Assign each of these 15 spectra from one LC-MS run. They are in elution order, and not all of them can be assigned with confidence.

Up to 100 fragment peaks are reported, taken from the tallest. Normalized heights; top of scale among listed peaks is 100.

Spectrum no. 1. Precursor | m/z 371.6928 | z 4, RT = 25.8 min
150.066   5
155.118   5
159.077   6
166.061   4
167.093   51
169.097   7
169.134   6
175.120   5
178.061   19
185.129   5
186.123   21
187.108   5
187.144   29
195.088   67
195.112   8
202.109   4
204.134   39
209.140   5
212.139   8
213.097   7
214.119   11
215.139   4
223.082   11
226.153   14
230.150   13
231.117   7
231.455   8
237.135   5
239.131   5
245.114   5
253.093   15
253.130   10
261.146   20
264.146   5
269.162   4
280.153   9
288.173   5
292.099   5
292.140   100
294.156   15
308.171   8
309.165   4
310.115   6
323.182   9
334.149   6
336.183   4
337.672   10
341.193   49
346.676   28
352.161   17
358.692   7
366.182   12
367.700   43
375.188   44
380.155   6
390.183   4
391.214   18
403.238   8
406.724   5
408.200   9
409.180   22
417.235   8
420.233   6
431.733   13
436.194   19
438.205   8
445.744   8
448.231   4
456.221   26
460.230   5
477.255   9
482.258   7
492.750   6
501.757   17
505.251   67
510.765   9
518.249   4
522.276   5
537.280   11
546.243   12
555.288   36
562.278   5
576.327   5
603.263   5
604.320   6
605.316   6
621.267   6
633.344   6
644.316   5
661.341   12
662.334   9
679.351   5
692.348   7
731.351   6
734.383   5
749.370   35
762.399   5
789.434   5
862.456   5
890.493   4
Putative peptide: none found

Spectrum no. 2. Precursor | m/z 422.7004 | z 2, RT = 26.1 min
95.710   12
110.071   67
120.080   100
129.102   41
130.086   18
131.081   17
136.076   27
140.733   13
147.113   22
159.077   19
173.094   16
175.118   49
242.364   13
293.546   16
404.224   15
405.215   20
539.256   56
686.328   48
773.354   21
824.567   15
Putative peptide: ASFSNYR - good
Mods: none; Chemical formula: C37H53N11O12; Matched intensity: 56%; Cleavages seen: 4 of 6; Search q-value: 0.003
What each peak is: y1 = 175.12; y4 = 539.26; y5 = 686.33; y6 = 773.35; b2 = 159.08; a2 = 131.08; immonium F = 120.08; immonium Y = 136.08

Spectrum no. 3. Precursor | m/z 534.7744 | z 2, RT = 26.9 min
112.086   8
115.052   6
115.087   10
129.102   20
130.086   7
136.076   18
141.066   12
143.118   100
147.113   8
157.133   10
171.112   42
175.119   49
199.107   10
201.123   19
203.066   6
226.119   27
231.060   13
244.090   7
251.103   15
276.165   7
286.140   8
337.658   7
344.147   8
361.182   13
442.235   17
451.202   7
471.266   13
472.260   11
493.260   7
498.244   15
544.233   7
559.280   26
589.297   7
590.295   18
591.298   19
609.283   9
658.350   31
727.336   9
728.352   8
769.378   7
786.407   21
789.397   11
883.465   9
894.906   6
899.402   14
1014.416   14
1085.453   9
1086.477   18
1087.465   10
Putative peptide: GGAPQVSAPER - firm
Mods: none; Chemical formula: C44H73N15O16; Matched intensity: 28%; Cleavages seen: 7 of 10; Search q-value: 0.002
What each peak is: y1 = 175.12; y4 = 472.26; y5 = 559.28; y6 = 658.35; y7 = 786.41; y8 = 883.47; y8^2 = 442.24; b2 = 115.05; y7-NH3 = 769.38; int. GAP = 226.12; immonium R-NH3 = 112.09
Likely co-fragmented peptide: AVDDIADGDTQHADR, 3+, precursor 533.57. Ions: b2 = 171.11; b3 = 286.14; y3 = 361.18; y4 = 498.24; y9 = 1014.42; y10 = 1085.45

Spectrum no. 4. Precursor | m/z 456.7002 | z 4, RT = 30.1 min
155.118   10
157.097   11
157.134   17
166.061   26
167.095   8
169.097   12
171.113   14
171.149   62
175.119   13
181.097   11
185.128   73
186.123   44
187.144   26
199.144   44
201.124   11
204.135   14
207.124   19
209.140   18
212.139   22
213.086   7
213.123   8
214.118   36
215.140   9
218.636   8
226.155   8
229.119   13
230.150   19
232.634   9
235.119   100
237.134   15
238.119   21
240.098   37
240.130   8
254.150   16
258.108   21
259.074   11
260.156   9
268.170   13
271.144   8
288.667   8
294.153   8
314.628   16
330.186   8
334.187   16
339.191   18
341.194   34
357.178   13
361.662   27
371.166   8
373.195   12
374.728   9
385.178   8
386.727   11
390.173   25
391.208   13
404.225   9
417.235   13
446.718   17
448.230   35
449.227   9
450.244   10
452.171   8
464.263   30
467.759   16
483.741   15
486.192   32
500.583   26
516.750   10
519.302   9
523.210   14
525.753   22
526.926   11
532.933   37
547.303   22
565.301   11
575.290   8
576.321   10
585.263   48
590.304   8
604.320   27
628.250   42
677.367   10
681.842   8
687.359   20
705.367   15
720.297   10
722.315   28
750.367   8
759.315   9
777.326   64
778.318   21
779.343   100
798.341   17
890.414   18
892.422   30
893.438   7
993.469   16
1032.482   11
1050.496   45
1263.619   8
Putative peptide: no confident match

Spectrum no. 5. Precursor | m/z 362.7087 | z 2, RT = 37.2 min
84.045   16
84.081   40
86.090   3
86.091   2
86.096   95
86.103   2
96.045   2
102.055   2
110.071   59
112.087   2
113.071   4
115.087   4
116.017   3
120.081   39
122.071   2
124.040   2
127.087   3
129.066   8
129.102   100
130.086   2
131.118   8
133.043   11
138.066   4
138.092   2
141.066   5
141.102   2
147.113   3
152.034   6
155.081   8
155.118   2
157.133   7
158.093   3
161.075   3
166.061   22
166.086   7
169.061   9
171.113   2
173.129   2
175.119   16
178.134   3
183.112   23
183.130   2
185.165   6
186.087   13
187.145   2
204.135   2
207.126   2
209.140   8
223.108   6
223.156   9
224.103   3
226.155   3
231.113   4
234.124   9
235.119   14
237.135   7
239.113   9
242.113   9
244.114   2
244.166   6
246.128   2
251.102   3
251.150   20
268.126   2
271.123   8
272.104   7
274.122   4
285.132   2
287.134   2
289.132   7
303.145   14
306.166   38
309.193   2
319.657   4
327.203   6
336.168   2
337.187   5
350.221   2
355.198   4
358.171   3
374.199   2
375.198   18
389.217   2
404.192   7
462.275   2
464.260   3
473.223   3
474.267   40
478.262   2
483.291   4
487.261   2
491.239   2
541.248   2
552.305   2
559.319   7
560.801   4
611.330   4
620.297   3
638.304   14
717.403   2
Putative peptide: no confident match

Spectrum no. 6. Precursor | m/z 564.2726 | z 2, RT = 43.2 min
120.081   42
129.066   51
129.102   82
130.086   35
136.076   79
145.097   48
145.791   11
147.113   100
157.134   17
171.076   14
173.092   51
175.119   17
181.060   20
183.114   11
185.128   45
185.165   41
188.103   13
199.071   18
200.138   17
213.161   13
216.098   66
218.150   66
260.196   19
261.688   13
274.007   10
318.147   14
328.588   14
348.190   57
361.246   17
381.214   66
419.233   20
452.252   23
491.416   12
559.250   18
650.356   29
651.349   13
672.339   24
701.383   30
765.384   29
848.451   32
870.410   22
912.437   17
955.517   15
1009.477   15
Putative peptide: not identified

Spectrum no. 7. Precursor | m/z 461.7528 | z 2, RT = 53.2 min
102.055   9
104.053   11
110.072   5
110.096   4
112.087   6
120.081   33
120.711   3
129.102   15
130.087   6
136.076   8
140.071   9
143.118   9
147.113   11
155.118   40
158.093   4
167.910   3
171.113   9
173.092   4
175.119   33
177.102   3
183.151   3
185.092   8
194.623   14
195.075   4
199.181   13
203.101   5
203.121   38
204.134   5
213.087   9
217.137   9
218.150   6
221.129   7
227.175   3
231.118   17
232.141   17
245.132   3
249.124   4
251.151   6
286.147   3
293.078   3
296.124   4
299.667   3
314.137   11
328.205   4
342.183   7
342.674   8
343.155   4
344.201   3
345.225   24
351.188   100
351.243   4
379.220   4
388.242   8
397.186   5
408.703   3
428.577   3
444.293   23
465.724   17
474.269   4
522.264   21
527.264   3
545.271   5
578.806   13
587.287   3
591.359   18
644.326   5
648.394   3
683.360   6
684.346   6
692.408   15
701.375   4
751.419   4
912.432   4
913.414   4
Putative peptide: ETTFVLGR - firm
Mods: none; Chemical formula: C41H67N11O13; Matched intensity: 27%; Cleavages seen: 6 of 7; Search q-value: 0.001
What each peak is: y1 = 175.12; y2 = 232.14; y3 = 345.23; y4 = 444.29; y5 = 591.36; y6 = 692.41; y1-NH3 = 158.09; b2-H2O = 213.09; b3-H2O = 314.14; a1 = 102.06; a2 = 203.10; immonium R-NH3 = 112.09; immonium F = 120.08

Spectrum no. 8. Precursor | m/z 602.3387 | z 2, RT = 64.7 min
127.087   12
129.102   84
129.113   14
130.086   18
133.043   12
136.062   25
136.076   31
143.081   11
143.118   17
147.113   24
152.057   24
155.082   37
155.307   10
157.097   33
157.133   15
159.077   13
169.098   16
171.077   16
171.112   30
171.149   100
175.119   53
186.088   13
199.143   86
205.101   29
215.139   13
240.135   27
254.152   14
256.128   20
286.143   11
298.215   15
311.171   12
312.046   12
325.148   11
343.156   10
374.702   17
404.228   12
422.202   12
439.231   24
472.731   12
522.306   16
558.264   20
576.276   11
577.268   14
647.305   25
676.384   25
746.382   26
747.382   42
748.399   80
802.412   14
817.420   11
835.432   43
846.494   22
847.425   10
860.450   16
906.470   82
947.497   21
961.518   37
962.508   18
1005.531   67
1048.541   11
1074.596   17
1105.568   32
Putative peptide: VVVASPEYLAR - good
Mods: none; Chemical formula: C55H90N14O16; Matched intensity: 40%; Cleavages seen: 6 of 10; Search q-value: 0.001
What each peak is: y1 = 175.12; y4 = 522.31; y6 = 748.40; y6^2 = 374.70; y7 = 835.43; y8 = 906.47; y9 = 1005.53; b2 = 199.14; b3 = 298.22; y7-H2O = 817.42; a2 = 171.15; int. ASP = 256.13; immonium R = 129.11; immonium Y = 136.08

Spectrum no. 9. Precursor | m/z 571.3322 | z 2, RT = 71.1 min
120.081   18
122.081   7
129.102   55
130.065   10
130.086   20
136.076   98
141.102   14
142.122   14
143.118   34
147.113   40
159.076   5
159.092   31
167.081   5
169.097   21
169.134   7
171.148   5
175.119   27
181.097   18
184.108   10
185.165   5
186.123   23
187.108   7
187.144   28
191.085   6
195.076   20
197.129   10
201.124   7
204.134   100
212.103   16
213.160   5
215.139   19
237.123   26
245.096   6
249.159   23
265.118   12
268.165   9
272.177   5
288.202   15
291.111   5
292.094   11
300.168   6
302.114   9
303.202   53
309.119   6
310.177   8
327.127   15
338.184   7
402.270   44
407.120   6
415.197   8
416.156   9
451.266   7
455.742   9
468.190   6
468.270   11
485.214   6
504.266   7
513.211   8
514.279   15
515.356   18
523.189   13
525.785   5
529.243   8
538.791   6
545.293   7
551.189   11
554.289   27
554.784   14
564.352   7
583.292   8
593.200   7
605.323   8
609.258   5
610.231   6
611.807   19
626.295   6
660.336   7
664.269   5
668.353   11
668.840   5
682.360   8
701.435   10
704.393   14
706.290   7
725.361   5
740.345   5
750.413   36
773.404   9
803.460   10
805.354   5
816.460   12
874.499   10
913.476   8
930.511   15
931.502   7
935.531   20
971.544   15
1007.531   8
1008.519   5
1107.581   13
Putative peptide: not identified

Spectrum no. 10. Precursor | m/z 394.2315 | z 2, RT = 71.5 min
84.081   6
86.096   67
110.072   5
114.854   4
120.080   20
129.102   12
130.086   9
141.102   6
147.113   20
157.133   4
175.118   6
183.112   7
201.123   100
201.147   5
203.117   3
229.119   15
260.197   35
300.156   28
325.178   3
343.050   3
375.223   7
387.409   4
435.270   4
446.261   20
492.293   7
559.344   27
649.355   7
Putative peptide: DLIADLK - good
Mods: none; Chemical formula: C35H62N8O12; Matched intensity: 80%; Cleavages seen: 5 of 6; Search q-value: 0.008
What each peak is: y1 = 147.11; y2 = 260.20; y3 = 375.22; y4 = 446.26; y5 = 559.34; b2 = 229.12; y1-H2O = 129.10; y1-NH3 = 130.09; a2 = 201.12; int. IAD = 300.16; immonium K-NH3 = 84.08; immonium L/I = 86.10

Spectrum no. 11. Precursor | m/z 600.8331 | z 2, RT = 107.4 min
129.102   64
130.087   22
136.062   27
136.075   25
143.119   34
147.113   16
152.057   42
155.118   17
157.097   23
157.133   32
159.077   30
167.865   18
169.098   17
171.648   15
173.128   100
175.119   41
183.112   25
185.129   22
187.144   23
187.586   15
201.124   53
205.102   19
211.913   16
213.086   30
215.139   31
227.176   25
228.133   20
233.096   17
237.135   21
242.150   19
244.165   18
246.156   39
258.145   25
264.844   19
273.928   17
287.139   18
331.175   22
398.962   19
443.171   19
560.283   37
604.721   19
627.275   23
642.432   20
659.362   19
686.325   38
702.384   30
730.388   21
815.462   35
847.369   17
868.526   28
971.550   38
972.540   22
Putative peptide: GATGVLDLLDAR - good
Mods: none; Chemical formula: C51H89N15O18; Matched intensity: 13%; Cleavages seen: 5 of 11; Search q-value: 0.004
What each peak is: y1 = 175.12; y2 = 246.16; y6 = 702.38; y7 = 815.46; y9 = 971.55

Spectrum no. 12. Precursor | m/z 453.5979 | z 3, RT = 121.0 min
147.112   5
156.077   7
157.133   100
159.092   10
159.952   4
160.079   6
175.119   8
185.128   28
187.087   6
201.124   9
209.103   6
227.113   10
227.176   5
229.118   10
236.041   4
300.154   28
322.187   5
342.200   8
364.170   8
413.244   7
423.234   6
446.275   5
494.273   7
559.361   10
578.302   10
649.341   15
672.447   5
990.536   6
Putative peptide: no reliable match

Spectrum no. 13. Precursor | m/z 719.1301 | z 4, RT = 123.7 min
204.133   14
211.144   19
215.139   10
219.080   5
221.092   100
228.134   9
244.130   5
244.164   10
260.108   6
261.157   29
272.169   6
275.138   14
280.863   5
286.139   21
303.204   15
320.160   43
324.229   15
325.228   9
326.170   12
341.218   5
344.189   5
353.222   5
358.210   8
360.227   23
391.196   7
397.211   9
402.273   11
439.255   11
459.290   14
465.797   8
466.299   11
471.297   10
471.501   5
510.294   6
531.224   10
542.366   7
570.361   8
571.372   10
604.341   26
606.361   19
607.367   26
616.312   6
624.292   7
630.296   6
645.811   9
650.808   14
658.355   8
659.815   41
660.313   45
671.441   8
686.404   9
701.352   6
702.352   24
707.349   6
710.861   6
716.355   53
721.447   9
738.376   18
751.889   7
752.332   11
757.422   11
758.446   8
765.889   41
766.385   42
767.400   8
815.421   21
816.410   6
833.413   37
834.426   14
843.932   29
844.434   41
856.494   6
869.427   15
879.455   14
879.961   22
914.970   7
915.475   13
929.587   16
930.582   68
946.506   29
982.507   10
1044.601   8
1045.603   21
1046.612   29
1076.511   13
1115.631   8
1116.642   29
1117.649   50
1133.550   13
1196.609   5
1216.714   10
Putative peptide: not identified

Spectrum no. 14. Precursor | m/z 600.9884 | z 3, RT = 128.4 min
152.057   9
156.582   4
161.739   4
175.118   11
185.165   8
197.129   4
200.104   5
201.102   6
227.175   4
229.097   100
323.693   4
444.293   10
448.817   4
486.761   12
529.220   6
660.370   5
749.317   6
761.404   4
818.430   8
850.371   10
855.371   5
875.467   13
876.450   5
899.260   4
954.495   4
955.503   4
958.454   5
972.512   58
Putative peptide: unidentified

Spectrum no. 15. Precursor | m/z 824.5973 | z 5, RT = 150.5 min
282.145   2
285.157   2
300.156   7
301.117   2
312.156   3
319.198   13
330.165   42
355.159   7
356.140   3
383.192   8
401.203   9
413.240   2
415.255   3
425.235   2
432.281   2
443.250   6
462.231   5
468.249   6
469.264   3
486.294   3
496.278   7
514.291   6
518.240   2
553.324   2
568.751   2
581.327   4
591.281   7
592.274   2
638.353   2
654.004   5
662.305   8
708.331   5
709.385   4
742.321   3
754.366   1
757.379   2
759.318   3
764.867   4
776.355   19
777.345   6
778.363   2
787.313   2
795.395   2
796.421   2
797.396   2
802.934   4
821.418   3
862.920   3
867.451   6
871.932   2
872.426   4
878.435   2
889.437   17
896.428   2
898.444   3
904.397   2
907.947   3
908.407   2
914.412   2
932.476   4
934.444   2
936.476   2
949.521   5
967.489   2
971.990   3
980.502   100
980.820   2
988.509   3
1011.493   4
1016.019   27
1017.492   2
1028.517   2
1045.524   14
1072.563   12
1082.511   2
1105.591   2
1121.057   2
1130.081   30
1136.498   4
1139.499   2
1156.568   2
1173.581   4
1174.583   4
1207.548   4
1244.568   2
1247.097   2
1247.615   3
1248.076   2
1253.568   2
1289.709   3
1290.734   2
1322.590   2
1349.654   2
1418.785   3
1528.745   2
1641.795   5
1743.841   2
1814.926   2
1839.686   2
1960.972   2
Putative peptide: SAVPEQILGASSANDADPQETHEWLDALQGVLNAEGTER - tentative
What each peak is: y4 = 462.23; y5 = 591.28; y6 = 662.31; y7 = 776.36; y8 = 889.44; y9 = 988.51; y10 = 1045.52; y11 = 1173.58; y22^2 = 1247.10; y7-NH3 = 759.32; y8-NH3 = 872.43; y10-NH3 = 1028.52; y11-NH3 = 1156.57; b29-H2O^2 = 1528.75; y11 13C = 1174.58

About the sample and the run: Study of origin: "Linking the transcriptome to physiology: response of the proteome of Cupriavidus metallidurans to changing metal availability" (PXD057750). The biological material was derived from Cupriavidus metallidurans CH34. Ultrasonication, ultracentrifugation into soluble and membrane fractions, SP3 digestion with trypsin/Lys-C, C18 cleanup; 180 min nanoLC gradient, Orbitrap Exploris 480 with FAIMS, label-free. Experimental condition: medium: Tris-buffered mineral salt medium with sodium gluconate. Proteolysis: trypsin. Acquisition: HCD on Orbitrap Exploris 480.